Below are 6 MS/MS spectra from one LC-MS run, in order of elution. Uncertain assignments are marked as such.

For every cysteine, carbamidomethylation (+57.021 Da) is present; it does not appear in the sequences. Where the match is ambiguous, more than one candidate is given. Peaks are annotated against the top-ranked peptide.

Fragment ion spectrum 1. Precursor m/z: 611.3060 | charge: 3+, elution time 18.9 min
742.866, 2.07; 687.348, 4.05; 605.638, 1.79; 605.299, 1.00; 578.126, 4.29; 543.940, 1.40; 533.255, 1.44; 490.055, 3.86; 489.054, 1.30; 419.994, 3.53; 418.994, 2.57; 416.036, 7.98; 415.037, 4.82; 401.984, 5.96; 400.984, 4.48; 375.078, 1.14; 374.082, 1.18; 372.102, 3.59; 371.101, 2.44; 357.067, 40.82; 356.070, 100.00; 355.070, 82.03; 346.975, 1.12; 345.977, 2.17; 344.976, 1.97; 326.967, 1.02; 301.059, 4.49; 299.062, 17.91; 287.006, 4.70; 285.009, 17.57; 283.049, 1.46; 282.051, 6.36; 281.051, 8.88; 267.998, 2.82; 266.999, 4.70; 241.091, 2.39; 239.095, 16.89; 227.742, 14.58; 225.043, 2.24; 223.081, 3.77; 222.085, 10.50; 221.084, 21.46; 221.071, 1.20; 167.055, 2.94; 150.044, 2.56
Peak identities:
* 533.255 = y5
* 687.348 = y13++
* 543.940 = y15+++ +QQ
* 742.866 = y14-NH3++
* 605.299 = prec-H2O+++
* 605.638 = prec-NH3+++
Call: TTQQPQSGTLKEPDSSK
Confidence: low, 60%
Also possible: something unlisted, low, 40%
Observed mass: 1830.896 Da

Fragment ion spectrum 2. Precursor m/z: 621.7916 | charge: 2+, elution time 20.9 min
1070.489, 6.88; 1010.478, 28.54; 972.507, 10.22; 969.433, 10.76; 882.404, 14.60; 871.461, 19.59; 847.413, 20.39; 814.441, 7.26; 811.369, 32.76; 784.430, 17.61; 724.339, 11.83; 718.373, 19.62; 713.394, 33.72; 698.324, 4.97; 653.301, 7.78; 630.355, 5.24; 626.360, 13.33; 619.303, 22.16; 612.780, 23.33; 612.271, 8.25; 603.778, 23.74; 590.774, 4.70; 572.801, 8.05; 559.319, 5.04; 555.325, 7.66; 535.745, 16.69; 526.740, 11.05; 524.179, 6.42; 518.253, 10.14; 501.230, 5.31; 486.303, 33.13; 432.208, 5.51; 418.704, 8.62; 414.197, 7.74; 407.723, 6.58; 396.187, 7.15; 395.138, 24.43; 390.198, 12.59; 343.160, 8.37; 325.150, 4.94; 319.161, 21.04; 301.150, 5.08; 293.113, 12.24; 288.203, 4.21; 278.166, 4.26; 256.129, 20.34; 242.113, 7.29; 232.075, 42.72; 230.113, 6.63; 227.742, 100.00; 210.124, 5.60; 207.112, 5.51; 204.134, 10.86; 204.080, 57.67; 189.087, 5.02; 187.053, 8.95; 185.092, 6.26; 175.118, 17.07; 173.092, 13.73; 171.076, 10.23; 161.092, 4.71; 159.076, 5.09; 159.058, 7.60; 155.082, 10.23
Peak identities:
* 175.118 = y1 +R
* 288.203 = y2 +L
* 486.303 = y4 +PT
* 653.301 = y5 +S(+79.97)
* 724.339 = y6 +A
* 811.369 = y7 +S
* 882.404 = y8 +A
* 969.433 = y9 +S
* 1070.489 = y10 +T
* 535.745 = y10++
* 173.092 = b2 +AT
* 432.208 = b5 +TSA
* 555.325 = y5-H3PO4
* 626.360 = y6-H3PO4
* 713.394 = y7-H3PO4
* 784.430 = y8-H3PO4
* 871.461 = y9-H3PO4
* 972.507 = y10-H3PO4
* 526.740 = y10-H2O++
* 155.082 = b2-H2O
* 256.129 = b3-H2O
* 343.160 = b4-H2O
* 414.197 = b5-H2O
* 501.230 = b6-H2O
* 572.801 = prec-H3PO4++
* 612.780 = prec-H2O++
* 230.113 = int ASA
Call: ATTSASAS(+79.97)PTLR
Confidence: high, 99%
Modified residues: phosphorylation on S8 | Observed mass: 1241.569 Da

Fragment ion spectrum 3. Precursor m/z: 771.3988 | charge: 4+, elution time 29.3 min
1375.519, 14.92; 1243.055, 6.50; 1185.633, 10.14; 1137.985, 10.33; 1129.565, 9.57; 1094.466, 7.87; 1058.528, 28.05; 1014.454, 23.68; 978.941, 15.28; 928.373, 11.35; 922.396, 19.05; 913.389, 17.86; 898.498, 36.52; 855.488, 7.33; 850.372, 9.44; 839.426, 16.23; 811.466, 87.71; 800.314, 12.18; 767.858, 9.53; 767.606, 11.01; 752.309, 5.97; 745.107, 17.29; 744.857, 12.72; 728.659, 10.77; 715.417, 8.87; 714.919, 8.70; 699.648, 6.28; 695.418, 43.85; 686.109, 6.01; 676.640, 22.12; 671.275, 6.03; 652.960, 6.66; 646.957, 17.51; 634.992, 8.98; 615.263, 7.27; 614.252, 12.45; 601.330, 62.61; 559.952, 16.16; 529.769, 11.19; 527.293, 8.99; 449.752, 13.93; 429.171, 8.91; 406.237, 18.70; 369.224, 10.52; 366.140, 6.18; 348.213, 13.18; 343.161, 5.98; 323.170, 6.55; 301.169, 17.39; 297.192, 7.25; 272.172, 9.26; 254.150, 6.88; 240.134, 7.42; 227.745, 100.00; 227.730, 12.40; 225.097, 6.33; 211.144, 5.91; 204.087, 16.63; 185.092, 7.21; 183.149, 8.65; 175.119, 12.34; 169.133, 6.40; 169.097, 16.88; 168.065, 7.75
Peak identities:
* 175.119 = y1 +R
* 272.172 = y2 +P
* 369.224 = y3 +P
* 695.418 = y6 +PTK
* 348.213 = y6++
* 714.919 = y14++
* 855.488 = y17++ +PPS
* 169.097 = b2 +PA
* 343.161 = b4 +SS
* 715.417 = y14++ 13C
Call: PASSPPSQSAS(+79.97)PAKPPSPGAPALQVPTKPPR
Confidence: low, 40%
Also possible: PASSPPSQS(+79.97)ASPAKPPSPGAPALQVPTKPPR, very low, 15%; PASSPPS(+79.97)QSASPAKPPSPGAPALQVPTKPPR, very low, 10%; PASS(+79.97)PPSQSASPAKPPSPGAPALQVPTKPPR, very low, 5%; something unlisted, very low, 30%
Observed mass: 3081.566 Da

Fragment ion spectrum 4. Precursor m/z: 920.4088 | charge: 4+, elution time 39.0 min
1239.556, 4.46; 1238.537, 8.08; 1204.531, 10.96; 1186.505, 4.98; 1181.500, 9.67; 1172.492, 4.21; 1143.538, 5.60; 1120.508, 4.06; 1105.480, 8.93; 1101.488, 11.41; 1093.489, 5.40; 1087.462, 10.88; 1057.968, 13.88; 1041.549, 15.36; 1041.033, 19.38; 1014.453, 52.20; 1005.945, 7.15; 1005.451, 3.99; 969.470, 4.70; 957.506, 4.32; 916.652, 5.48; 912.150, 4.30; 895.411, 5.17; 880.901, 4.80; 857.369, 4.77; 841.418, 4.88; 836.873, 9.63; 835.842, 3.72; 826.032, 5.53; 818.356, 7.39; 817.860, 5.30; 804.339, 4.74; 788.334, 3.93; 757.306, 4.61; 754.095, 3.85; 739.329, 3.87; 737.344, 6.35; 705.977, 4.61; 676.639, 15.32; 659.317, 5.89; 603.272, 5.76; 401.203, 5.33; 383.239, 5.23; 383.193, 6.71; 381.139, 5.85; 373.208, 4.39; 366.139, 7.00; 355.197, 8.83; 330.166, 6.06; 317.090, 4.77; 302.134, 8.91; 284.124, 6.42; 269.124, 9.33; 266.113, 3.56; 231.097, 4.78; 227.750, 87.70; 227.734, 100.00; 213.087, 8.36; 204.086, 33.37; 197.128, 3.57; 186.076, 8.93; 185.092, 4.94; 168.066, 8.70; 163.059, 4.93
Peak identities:
* 383.239 = y3 +HVK
* 841.418 = y8
* 969.470 = y10 +GA
* 1143.538 = y12 +SS
* 836.873 = y19++
* 1014.453 = y23++
* 676.639 = y23+++
* 1057.968 = y24++ +S
* 1101.488 = y25++ +S
* 1181.500 = y26++ +C
* 1093.489 = y34+++
* 231.097 = b2 +ET
* 302.134 = b3 +A
* 401.203 = b4 +V
* 1105.480 = b10
* 1204.531 = b11 +V
* 737.344 = y7-NH3
* 895.411 = y9-NH3
* 1005.451 = y23-H2O++
* 1005.945 = y23-NH3++
* 1172.492 = y26-H2O++
* 213.087 = b2-H2O
* 284.124 = b3-H2O
* 383.193 = b4-H2O
* 857.369 = b8-H2O
* 1087.462 = b10-H2O
* 373.208 = a4
* 269.124 = int PGN
* 330.166 = int DLT
Call: ETAVMDDLTEVLCSSPGNSGATGDGASSGASGAQN(+0.98)HVK
Confidence: medium, 80%
Also possible: ETAVMDDLTEVLCSSPGNSGATGDGASSGASGAQ(+0.98)NHVK, very low, 5%
Observed mass: 3677.606 Da

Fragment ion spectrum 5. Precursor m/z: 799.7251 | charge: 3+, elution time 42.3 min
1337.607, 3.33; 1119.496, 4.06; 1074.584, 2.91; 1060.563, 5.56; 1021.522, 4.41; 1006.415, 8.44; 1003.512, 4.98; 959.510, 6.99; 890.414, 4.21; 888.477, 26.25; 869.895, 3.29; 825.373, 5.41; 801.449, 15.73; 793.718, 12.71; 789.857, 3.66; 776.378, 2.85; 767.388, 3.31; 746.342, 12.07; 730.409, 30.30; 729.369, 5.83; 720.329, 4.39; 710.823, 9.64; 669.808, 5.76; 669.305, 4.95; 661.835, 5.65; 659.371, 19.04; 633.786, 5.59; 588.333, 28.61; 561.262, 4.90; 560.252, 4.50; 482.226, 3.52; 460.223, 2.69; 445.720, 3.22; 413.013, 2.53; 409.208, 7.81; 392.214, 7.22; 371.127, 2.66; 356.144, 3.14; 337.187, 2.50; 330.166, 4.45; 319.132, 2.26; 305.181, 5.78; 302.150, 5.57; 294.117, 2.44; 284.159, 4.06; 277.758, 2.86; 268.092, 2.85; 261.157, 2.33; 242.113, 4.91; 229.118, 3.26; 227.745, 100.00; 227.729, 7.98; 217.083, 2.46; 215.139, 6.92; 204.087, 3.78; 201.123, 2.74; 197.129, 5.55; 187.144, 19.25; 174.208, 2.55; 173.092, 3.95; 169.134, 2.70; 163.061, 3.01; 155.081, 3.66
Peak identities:
* 305.181 = y3 +SAK
* 392.214 = y4 +S
* 588.333 = y6 +PV
* 659.371 = y7 +A
* 730.409 = y8 +A
* 801.449 = y9 +A
* 888.477 = y10 +S
* 959.510 = y11 +A
* 1060.563 = y12 +T
* 215.139 = b2 +TI
* 330.166 = b3 +D
* 1006.415 = b9
* 1119.496 = b10 +I
* 1337.607 = b12 +FA
* 201.123 = y2-NH3
* 197.129 = b2-H2O
* 1021.522 = b10-H3PO4
* 187.144 = a2
* 793.718 = prec-H2O+++
* 155.081 = int AT-H2O
* 173.092 = int AT
* 217.083 = int DT
* 229.118 = int ID
* 261.157 = int IF
* 284.159 = int PVS
* 409.208 = int PPVD
Call: TIDTS(+79.97)PPVDIFATASAAAPVSSAK
Confidence: fairly high, 90%
Also possible: TIDT(+79.97)SPPVDIFATASAAAPVSSAK, very low, 10%
Modified residues: phosphorylation on S5 | Observed mass: 2396.153 Da

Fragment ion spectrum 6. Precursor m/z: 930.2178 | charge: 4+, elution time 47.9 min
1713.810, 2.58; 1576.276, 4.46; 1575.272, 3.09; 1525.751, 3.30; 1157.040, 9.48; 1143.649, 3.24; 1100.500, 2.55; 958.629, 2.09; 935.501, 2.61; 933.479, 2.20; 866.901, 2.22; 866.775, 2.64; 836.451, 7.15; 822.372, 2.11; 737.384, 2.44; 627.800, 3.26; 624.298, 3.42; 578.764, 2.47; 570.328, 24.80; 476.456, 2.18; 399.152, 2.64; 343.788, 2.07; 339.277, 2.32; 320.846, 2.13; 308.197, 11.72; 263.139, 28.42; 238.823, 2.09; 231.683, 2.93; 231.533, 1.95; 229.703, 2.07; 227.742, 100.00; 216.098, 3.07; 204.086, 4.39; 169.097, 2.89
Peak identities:
* 263.139 = y2 +PF
* 570.328 = y5 +PPL
* 216.098 = b2 +SQ
* 627.800 = b11++
* 822.372 = b15++
* 1100.500 = b21++
* 1157.040 = b22++ +I
* 308.197 = int PPL
Call: SQQQKPEEEAVSSSQSPAATEIPGPLGSDLVPPLPF
Confidence: low, 60%
Also possible: something unlisted, low, 40%
Observed mass: 3716.842 Da

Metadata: The proteins had been digested by trypsin. Note that fragmentation was by HCD.